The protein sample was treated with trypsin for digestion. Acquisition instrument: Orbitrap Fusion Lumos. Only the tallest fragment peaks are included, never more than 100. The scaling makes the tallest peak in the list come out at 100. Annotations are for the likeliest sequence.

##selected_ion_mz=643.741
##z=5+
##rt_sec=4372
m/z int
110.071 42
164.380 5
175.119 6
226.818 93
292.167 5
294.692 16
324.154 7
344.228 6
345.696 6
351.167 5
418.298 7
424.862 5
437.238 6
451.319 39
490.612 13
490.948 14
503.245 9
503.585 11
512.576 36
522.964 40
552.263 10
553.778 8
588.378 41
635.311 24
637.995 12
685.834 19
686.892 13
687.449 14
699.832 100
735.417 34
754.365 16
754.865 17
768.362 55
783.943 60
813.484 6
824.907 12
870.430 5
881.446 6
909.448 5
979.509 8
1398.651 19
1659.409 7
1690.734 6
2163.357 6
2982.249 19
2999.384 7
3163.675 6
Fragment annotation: y1 (451.319), y2 (588.378), y2^2 (294.692), y3 (687.449), y3^2 (344.228), y9^2 (686.892), y10^2 (735.417), y10^3 (490.612), y11^2 (783.943), y11^3 (522.964), b3^2 (345.696), b6^2 (553.778), b7^2 (635.311), b8 (1398.651), b8^2 (699.832), b9^2 (768.362), b9^3 (512.576), b10^2 (824.907), internal-PPE (324.154), internal-LPPE (437.238), internal-PPEID (552.263), H immonium (110.071), y10^3+i (490.948)
Ranked matches:
1. [+304.2071]-RNDTEWYEHLPPEIDSQLVHK[+304.2071]	99%
Mods: a TMTpro tag on the N-terminus and a TMTpro tag on K21; Theoretical neutral mass: 3213.6704 Da; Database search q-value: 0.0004; Neutral mass: 3213.669 Da